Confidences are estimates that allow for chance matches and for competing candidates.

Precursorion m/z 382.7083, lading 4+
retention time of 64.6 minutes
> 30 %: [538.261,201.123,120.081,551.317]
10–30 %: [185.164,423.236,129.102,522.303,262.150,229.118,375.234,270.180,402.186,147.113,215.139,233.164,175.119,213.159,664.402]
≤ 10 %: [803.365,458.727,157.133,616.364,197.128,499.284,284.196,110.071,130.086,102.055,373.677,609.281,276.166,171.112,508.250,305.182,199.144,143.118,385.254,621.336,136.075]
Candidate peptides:
#1 AKLEGLIGHDFAEK 90%
Mods: none
Formula: C69H110N18O21
Precursor error: -3.4 ppm
Intensity explained: 27%
Bond coverage: 6 of 13
Measured neutral mass: 1526.804 Da
Order taken from the database: A1-G5, D10-E13
Matched peaks:
m/z 102.06: E immonium
m/z 110.07: H immonium
m/z 120.08: F immonium
m/z 129.10: y1-H2O
m/z 130.09: y1-NH3
m/z 147.11: y1
m/z 284.20: internal GLI
m/z 373.68: y6^2
m/z 402.19: y7^2
m/z 458.73: y8^2
m/z 499.28: b5
m/z 609.28: y5
m/z 803.37: y7

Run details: The peptides result from digestion with trypsin. The fragmentation method was HCD, and the measurements were made on Orbitrap Exploris 480.